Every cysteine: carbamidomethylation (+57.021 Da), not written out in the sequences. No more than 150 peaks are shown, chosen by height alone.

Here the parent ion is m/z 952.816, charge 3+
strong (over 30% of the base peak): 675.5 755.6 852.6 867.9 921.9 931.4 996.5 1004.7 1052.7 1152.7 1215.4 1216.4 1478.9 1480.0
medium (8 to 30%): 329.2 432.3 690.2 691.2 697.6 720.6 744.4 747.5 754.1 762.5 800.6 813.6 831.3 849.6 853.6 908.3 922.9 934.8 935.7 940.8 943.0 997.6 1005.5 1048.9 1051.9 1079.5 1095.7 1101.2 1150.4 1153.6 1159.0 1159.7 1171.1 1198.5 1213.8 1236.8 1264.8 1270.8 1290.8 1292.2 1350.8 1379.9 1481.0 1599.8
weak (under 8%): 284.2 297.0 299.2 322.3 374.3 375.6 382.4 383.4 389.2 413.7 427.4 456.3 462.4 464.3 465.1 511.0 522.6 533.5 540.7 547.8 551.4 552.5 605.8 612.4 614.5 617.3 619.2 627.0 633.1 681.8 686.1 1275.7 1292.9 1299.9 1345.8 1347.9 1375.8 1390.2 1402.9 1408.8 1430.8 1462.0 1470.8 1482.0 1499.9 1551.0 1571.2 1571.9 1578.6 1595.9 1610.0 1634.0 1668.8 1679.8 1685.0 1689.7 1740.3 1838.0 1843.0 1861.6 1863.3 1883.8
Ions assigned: 329.2 -> b_3+; 432.3 -> y_4+; 675.5 -> y_7+; 690.2 -> y_13++; 744.4 -> y_8-H2O+; 754.1 -> y_14++; 755.6 -> b_7+; 762.5 -> y_8+; 849.6 -> y_9+; 921.9 -> y_17++; 931.4 -> b_16++; 996.5 -> y_10+; 1004.7 -> b_17++; 1051.9 -> y_19++; 1095.7 -> y_11+; 1101.2 -> y_20++; 1152.7 -> b_10+; 1153.6 -> b_10+ isotope; 1159.0 -> y_21++; 1215.4 -> y_22++; 1264.8 -> y_23++; 1292.2 -> b_24++; 1350.8 -> b_12+; 1478.9 -> b_13+; 1480.0 -> b_13+ isotope; 1843.0 -> b_16-H2O+
Call: (+43.01)-DLGVLDVIFHPTQPWVFSSGADGTVR - 65%
Measured neutral mass: 2855.426 Da

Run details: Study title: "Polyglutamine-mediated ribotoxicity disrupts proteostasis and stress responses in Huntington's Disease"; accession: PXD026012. Organisms in this study: Homo sapiens and Mus musculus. Experimental condition: method: CID, ion trap MS/MS peak list (MaxQuant). Peptides were produced with trypsin as the protease. MS2 resolution: low (0.5 m/z tolerance).